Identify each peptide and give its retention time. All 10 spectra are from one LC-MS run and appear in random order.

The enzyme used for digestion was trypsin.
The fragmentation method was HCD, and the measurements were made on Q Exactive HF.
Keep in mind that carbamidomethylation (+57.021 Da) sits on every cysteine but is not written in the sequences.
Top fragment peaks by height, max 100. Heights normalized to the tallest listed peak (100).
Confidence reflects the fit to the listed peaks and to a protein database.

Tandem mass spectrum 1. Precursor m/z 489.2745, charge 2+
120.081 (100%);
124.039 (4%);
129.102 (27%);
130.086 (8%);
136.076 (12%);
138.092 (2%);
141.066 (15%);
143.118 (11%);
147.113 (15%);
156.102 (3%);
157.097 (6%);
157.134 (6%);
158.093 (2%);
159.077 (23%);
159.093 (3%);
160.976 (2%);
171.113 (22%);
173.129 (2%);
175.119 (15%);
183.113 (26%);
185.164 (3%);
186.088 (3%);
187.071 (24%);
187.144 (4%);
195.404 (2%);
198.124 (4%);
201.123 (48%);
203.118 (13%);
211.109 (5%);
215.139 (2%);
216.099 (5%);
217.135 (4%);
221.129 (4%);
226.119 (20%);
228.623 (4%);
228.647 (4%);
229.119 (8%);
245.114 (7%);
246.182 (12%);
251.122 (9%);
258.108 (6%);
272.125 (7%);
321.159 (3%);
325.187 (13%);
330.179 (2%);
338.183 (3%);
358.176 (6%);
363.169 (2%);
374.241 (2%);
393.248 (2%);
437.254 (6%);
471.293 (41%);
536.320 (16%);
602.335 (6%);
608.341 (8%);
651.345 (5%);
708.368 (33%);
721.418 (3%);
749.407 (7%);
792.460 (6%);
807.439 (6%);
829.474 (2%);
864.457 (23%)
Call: LGVGDVVYR
Certainty: 99%
Close rivals: nothing close
Peak identities: y1 at 175.119, y2 at 338.183, y3 at 437.254, y4 at 536.320, y5 at 651.345, y6 at 708.368, y7 at 807.439, y8 at 864.457, b2 at 171.113, y1-NH3 at 158.093, y2-NH3 at 321.159, a2 at 143.118, int. VGD at 272.125, immonium Y at 136.076
RT (min): 26.2

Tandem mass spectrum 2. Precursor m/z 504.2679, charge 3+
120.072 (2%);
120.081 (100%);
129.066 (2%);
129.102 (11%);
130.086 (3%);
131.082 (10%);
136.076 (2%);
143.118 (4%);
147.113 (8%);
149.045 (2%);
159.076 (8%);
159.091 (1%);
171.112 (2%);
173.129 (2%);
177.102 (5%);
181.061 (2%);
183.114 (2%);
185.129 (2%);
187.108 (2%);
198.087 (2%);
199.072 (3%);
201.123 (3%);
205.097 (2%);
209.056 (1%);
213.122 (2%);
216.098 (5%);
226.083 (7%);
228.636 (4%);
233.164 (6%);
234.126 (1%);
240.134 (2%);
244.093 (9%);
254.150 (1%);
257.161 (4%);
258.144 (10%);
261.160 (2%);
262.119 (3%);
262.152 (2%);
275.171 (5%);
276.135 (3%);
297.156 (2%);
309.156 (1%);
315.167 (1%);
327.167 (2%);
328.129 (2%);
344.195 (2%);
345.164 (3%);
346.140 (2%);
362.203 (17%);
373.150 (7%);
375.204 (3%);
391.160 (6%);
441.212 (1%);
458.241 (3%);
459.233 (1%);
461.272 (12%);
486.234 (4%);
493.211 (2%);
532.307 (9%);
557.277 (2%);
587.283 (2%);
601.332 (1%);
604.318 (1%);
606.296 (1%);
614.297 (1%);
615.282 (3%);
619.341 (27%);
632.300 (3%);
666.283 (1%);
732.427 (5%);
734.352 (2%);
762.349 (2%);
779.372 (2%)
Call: ENFLAGFISAVSQK
Certainty: 99%
Close rivals: nothing close
Peak identities: y1 at 147.113, y2 at 275.171, y3 at 362.203, y4 at 461.272, y5 at 532.307, y6 at 619.341, y7 at 732.427, b2 at 244.093, b3 at 391.160, b6 at 632.300, b7 at 779.372, y1-H2O at 129.102, y1-NH3 at 130.086, y2-H2O at 257.161, y2-NH3 at 258.144, y3-H2O at 344.195, y6-H2O at 601.332, b2-H2O at 226.083, b3-H2O at 373.150, b4-H2O at 486.234, b5-H2O at 557.277, b6-H2O at 614.297, b6-NH3 at 615.282, b7-NH3 at 762.349, a2 at 216.098, int. AG at 129.066, int. SA-CO at 131.082, int. AV-CO at 143.118, int. SA at 159.076, int. AV at 171.112, int. IS-CO at 173.129, int. GF-CO at 177.102, int. IS-H2O at 183.114, int. LA at 185.129, int. VS at 187.108, int. IS at 201.123, int. GF at 205.097, int. FL-CO at 233.164, int. NF-CO at 234.126, int. FL at 261.160, int. NF at 262.119, int. AGF at 276.135, int. VSQ-H2O at 297.156, int. VSQ at 315.167, int. NFL at 375.204, immonium F at 120.081
RT (min): 47.1

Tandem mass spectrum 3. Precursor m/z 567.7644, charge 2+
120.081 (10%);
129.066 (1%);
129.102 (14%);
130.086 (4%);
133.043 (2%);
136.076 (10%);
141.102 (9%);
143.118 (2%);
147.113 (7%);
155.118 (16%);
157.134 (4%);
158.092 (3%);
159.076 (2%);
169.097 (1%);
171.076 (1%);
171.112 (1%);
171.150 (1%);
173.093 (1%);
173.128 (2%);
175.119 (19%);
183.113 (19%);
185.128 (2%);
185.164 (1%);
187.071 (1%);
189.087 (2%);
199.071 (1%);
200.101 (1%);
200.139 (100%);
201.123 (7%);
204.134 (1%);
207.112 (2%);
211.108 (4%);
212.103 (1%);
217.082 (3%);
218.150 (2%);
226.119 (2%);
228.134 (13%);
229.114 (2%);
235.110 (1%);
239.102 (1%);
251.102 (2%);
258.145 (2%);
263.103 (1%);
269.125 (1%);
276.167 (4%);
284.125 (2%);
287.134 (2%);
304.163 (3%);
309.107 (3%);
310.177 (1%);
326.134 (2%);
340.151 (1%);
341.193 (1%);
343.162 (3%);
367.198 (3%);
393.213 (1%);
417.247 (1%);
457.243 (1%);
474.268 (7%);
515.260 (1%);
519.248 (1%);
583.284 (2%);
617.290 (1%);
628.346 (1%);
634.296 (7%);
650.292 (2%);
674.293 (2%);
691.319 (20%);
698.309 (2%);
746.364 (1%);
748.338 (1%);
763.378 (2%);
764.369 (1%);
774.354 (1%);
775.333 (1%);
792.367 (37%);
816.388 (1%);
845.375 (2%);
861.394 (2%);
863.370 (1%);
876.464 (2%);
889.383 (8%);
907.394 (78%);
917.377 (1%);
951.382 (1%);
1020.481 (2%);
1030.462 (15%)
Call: NIDTGCGLER
Certainty: 99%
Close rivals: nothing close
Peak identities: y1 at 175.119, y2 at 304.163, y3 at 417.247, y4 at 474.268, y5 at 634.296, y6 at 691.319, y7 at 792.367, y8 at 907.394, y9 at 1020.481, b2 at 228.134, b3 at 343.162, y1-NH3 at 158.092, y2-NH3 at 287.134, y4-NH3 at 457.243, y6-NH3 at 674.293, y7-H2O at 774.354, y7-NH3 at 775.333, y8-H2O at 889.383, b2-NH3 at 211.108, b3-NH3 at 326.134, a2 at 200.139, int. GL-CO at 143.118, int. TG at 159.076, int. GL at 171.112, int. DT-CO at 189.087, int. DT-H2O at 199.071, int. DT at 217.082, immonium C(cam) at 133.043
RT (min): 17.1

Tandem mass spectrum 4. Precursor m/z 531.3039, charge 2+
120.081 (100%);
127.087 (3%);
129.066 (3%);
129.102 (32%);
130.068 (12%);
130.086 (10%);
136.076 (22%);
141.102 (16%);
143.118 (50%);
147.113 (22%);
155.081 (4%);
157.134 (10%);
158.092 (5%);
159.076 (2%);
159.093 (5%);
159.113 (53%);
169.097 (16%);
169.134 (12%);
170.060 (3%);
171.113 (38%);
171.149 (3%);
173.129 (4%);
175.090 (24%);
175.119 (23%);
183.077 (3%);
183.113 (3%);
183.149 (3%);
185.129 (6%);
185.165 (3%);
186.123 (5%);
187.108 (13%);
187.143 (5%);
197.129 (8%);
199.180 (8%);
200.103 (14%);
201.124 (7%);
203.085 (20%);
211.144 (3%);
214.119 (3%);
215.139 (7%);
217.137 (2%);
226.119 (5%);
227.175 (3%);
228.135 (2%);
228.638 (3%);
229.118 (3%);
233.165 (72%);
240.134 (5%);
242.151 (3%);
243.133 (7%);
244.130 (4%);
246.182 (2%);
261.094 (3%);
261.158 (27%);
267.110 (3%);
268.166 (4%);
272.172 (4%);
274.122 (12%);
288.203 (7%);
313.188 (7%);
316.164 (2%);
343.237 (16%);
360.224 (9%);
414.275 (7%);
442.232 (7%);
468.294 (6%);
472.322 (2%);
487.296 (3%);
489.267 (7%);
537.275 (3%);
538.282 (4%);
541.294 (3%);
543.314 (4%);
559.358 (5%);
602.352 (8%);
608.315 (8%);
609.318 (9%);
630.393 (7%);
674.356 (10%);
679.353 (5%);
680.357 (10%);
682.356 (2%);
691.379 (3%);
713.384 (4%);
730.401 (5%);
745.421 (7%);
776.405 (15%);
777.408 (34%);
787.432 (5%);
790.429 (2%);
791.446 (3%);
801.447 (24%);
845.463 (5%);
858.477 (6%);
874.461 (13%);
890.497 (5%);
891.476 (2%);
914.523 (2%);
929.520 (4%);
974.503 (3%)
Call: FIAQLEVNK
Certainty: 99%
Close rivals: nothing close
Peak identities: y1 at 147.113, y3 at 360.224, y4 at 489.267, y5 at 602.352, y6 at 730.401, y8 at 914.523, b2 at 261.158, b7 at 801.447, y1-H2O at 129.102, y1-NH3 at 130.086, y2-NH3 at 244.130, y6-NH3 at 713.384, a2 at 233.165, int. IAQ at 313.188, immonium F at 120.081
RT (min): 26.1

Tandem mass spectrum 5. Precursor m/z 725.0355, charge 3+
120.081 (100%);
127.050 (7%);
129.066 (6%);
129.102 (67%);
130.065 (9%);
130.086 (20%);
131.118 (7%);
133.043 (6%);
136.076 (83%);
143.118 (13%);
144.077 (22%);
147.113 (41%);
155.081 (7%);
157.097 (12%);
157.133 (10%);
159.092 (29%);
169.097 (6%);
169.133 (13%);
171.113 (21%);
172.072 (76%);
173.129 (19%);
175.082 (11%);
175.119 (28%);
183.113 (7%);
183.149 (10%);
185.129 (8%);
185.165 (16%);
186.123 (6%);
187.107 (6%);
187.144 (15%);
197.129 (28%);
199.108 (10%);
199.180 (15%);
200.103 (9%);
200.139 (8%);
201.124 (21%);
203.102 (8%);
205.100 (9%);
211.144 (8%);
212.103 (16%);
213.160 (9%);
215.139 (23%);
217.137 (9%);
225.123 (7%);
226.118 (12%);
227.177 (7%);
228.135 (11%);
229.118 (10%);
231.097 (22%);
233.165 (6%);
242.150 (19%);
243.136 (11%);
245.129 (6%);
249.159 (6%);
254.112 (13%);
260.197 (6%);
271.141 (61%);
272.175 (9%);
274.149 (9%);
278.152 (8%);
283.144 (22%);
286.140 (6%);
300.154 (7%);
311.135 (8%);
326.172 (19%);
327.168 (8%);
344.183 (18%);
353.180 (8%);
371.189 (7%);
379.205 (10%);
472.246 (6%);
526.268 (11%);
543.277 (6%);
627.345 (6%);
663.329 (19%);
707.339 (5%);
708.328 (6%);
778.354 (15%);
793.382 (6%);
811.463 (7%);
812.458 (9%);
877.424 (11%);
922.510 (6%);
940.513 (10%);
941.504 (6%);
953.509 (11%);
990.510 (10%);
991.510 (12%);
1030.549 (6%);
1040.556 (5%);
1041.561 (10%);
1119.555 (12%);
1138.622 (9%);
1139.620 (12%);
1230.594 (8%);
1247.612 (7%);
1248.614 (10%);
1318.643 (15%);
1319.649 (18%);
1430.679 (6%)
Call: NGVLTELQAQELVDHFTMK
Certainty: 99%
Close rivals: nothing close
Peak identities: y1 at 147.113, y2 at 278.152, y3 at 379.205, y4 at 526.268, y5 at 663.329, y6 at 778.354, y7 at 877.424, y8 at 990.510, y9 at 1119.555, y10 at 1247.612, y11 at 1318.643, b2 at 172.072, b3 at 271.141, y1-H2O at 129.102, y1-NH3 at 130.086, y10-NH3 at 1230.594, b3-NH3 at 254.112, a2 at 144.077, int. LTE-H2O at 326.172, int. LTE at 344.183, immonium F at 120.081, y8 13C at 991.510, y10 13C at 1248.614, y11 13C at 1319.649
RT (min): 41.7

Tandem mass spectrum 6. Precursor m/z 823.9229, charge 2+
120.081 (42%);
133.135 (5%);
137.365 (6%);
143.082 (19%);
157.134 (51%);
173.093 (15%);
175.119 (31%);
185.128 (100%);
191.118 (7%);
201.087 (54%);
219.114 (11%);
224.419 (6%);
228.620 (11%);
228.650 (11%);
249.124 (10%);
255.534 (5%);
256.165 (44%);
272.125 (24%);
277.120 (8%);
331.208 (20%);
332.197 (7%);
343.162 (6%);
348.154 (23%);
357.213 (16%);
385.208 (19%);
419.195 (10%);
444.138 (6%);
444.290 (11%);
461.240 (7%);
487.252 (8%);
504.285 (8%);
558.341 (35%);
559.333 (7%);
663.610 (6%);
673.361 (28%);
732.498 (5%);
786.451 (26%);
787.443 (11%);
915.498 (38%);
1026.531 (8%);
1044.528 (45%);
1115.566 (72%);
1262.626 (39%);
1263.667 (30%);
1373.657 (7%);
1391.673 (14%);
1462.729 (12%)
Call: LAAEFAEELDNLGVR
Certainty: 99%
Close rivals: nothing close
Peak identities: y1 at 175.119, y3 at 331.208, y4 at 444.290, y5 at 558.341, y6 at 673.361, y7 at 786.451, y8 at 915.498, y9 at 1044.528, y10 at 1115.566, y11 at 1262.626, y12 at 1391.673, y13 at 1462.729, b2 at 185.128, b3 at 256.165, b4 at 385.208, b13 at 1373.657, y9-H2O at 1026.531, a2 at 157.134, a4 at 357.213, int. AA at 143.082, int. AE-CO at 173.093, int. FA-CO at 191.118, int. AE at 201.087, int. FA at 219.114, int. AAE at 272.125, int. LDN at 343.162, int. AEF at 348.154, int. AAEF at 419.195, immonium F at 120.081
RT (min): 40.1

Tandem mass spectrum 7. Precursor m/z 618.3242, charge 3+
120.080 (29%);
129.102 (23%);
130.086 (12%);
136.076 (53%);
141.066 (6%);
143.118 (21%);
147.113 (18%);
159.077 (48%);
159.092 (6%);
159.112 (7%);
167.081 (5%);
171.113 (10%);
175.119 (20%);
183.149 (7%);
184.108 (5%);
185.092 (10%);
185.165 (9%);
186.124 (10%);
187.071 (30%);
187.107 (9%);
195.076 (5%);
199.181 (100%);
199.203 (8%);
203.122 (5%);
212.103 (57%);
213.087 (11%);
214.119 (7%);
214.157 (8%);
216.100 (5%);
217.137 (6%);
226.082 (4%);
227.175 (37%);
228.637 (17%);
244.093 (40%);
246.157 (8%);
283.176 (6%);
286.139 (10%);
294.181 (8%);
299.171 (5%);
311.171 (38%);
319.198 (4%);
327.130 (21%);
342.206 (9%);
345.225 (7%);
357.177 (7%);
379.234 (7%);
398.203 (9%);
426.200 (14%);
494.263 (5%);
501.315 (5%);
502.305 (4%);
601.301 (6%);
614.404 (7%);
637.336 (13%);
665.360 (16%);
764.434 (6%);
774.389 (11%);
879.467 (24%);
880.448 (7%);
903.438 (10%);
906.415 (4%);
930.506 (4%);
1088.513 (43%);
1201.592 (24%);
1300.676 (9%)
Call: ILDPNVIGQEHYEVAR
Certainty: 99%
Close rivals: nothing close
Peak identities: y1 at 175.119, y2 at 246.157, y3 at 345.225, y5 at 637.336, y6 at 774.389, y7 at 903.438, y9 at 1088.513, y10 at 1201.592, y10(2+) at 601.301, y11 at 1300.676, b2 at 227.175, b3 at 342.206, a2 at 199.181, int. IGQ at 299.171, int. PNV at 311.171, int. DPN at 327.130, int. DPNV at 426.200, immonium Y at 136.076
RT (min): 27.7

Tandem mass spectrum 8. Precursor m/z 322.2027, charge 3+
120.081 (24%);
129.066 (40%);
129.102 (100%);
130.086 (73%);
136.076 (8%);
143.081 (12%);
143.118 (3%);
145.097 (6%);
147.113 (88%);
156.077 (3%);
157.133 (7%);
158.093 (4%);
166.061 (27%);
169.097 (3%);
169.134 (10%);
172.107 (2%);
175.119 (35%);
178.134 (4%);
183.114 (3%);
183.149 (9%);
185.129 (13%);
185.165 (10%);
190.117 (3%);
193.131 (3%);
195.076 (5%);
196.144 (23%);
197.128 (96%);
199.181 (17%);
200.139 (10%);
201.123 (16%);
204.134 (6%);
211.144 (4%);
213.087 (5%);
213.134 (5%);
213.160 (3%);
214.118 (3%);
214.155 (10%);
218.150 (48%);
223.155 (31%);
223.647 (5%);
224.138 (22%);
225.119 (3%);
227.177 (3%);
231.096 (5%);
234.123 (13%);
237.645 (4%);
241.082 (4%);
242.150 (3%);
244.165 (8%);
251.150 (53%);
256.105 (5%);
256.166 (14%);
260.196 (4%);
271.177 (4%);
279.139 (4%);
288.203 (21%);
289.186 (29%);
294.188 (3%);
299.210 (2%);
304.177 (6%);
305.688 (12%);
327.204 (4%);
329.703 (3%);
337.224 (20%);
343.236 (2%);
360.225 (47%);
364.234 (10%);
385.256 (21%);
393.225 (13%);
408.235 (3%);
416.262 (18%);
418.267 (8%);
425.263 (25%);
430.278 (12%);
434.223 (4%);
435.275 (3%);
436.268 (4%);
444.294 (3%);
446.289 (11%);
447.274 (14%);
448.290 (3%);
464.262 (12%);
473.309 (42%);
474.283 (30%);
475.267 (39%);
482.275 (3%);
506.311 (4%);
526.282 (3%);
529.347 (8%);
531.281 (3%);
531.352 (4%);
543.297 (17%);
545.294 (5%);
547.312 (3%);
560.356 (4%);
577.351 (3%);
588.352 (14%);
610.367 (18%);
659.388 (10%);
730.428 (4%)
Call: QIIHLAAAK
Certainty: 99%
Close rivals: nothing close
Peak identities: y1 at 147.113, y2 at 218.150, y3 at 289.186, y3(2+) at 145.097, y4 at 360.225, y5 at 473.309, y6 at 610.367, y6(2+) at 305.688, b2 at 242.150, y1-H2O at 129.102, y1-NH3 at 130.086, y2-H2O at 200.139, y2-NH3 at 201.123, y3-H2O at 271.177, b2-H2O at 224.138, b3-H2O at 337.224, b4-H2O at 474.283, b4-NH3 at 475.267, b4-H2O(2+) at 237.645, b5-NH3 at 588.352, b5-H2O(2+) at 294.188, b6-NH3 at 659.388, b6-H2O(2+) at 329.703, b7-NH3 at 730.428, a2 at 214.155, int. AAA at 214.118, int. LAA at 256.166, int. LAAA at 327.204, int. IIH at 364.234, int. HLAA at 393.225, int. IHLA at 435.275
RT (min): 18.4

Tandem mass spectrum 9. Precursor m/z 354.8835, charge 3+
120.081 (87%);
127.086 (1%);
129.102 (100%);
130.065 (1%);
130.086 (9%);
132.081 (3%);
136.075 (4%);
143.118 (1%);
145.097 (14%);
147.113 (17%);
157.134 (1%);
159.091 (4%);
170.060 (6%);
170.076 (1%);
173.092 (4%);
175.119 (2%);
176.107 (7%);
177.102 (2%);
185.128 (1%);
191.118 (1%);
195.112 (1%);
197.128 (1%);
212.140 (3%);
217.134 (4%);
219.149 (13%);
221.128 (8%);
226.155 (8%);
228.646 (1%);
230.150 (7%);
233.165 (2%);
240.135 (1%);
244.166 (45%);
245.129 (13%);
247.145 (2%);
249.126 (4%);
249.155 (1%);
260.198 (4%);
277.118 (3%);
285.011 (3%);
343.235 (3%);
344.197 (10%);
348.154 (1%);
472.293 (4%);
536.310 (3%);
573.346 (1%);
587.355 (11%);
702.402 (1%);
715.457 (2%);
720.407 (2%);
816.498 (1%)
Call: VFTKPFVPK
Certainty: 99%
Close rivals: nothing close
Peak identities: y1 at 147.113, y2 at 244.166, y3 at 343.235, y5 at 587.355, y6 at 715.457, y7 at 816.498, b2 at 247.145, b5 at 573.346, b6 at 720.407, y1-H2O at 129.102, y1-NH3 at 130.086, y2-H2O at 226.155, y4-H2O at 472.293, b6-H2O at 702.402, a2 at 219.149, int. VP at 197.128, int. TK-H2O at 212.140, int. PF-CO at 217.134, int. FT-CO at 221.128, int. TK at 230.150, int. PF at 245.129, int. FT at 249.126, int. PFV at 344.197, immonium F at 120.081
RT (min): 21.3

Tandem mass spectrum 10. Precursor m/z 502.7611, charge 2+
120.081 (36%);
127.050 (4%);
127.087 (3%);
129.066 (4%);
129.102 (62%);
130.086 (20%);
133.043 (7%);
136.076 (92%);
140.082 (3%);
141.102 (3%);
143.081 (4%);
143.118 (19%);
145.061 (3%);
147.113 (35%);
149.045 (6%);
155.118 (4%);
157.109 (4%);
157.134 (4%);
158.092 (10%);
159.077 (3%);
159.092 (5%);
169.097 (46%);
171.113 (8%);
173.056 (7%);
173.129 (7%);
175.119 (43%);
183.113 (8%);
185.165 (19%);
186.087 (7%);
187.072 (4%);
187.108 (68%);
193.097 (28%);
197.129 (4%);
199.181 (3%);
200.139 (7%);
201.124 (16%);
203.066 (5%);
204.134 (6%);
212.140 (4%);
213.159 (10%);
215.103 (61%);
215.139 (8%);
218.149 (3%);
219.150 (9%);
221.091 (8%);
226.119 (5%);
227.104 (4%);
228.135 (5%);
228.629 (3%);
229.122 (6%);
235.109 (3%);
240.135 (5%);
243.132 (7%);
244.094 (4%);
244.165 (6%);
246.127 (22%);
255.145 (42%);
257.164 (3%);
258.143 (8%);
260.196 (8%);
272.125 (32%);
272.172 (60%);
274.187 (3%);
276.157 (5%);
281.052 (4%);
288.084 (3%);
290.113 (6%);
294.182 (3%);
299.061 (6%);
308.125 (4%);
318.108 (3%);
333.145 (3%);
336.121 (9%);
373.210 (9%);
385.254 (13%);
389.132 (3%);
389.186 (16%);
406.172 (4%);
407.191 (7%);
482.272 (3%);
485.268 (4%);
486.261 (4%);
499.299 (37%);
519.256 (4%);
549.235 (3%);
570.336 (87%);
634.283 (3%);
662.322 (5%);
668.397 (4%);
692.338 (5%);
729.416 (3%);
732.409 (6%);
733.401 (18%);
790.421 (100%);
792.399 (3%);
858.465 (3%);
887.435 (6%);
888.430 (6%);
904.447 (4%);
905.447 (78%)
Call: VDGYANIPR
Certainty: 99%
Close rivals: nothing close
Peak identities: y1 at 175.119, y2 at 272.172, y3 at 385.254, y4 at 499.299, y5 at 570.336, y6 at 733.401, y7 at 790.421, y8 at 905.447, b2 at 215.103, b3 at 272.125, y1-H2O at 157.109, y1-NH3 at 158.092, y2-NH3 at 255.145, y4-NH3 at 482.272, y8-H2O at 887.435, y8-NH3 at 888.430, a2 at 187.108, int. DG-CO at 145.061, int. DG at 173.056, int. AN at 186.087, int. GY-CO at 193.097, int. NI-CO at 200.139, int. GY at 221.091, int. NI at 228.135, int. YA at 235.109, int. DGY at 336.121, int. GYAN at 406.172, immonium Y at 136.076
RT (min): 20.1